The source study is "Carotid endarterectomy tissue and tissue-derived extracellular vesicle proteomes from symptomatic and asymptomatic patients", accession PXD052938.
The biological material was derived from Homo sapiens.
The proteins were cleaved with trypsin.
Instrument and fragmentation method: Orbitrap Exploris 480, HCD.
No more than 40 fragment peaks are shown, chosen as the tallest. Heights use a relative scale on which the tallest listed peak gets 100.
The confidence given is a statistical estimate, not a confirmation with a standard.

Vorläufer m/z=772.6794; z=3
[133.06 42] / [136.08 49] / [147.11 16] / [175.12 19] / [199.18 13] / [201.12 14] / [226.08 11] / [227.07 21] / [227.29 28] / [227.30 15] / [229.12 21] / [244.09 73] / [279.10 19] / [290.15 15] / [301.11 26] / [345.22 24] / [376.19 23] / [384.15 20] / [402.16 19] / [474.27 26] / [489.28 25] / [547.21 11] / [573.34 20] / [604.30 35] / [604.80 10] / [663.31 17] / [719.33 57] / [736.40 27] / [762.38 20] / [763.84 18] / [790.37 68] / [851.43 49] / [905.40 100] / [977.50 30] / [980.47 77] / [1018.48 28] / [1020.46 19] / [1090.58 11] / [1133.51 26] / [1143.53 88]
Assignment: VW[+3.9949]TSGQVEEYDLDADDINSR
Assignment confidence: 0.85
Modified residues: oxidation to kynurenine on W2; Chemical formula: C97H146N26O40; Monoisotopic mass: 2315.0190 Da; Precursor error: -1.1 ppm; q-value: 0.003; Protein match: Aquaporin-1 (AQP1, P29972); Organism: Homo sapiens; Residues whose order the peaks leave open: V1-W2, T3-Q6, N18-S19
Peak labels:
y8 905.40
y7 790.37
y6 719.33
immonium Y 136.08
y5 604.30
y9 1018.48
y10 1133.51
y4 489.28
y3 376.19
int. VE 229.12
b7 762.38
int. YD 279.10
b9 1020.46
y1 175.12
b6 663.31
b2 290.15
int. VE-CO 201.12